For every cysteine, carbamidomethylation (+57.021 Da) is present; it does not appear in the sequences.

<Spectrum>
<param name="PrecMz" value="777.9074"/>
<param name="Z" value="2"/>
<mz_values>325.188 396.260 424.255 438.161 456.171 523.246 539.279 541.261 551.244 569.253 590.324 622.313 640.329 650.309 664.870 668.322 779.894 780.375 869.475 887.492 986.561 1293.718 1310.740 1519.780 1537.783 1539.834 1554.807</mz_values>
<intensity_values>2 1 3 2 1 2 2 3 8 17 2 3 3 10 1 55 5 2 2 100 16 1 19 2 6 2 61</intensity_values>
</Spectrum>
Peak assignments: 887.49 y7; 1554.81 p; 668.32 b6; 1310.74 y11; 569.25 b5; 986.56 y8; 650.31 b6-H2O; 551.24 b5-H2O; 424.26 int PNLV; 640.33 a6; 541.26 a5; 325.19 int PNL; 438.16 b4-H2O; 590.32 y4; 869.48 y7-H2O; 456.17 b4; 1293.72 y11-NH3
Sequence: EDPNLVPSISNK[hydroxyisobutyryl]R
Conf.: 0.40

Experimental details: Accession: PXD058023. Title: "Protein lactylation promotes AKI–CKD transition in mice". The material is from Mus musculus. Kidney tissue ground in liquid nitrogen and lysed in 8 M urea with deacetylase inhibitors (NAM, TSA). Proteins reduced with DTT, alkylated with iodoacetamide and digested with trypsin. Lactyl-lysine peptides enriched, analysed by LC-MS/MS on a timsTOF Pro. Sample conditions: material: kidney. The protein sample was treated with trypsin for digestion. Instrument | timsTOF Pro. These are deconvoluted peaks, so an ion of higher charge, the precursor included, can appear at its 1+ m/z.